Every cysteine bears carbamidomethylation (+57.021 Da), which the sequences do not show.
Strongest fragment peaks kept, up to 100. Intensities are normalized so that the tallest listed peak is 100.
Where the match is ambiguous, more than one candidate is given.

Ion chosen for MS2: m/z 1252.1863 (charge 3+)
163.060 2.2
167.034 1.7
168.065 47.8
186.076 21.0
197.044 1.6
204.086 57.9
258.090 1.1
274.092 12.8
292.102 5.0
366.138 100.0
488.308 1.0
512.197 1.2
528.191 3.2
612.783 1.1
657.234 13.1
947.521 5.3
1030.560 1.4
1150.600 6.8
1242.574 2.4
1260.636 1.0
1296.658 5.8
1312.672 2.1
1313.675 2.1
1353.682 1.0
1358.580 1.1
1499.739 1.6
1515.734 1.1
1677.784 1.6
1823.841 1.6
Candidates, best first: unassigned

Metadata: Protease for the digest: trypsin. The experiment used HCD for fragmentation.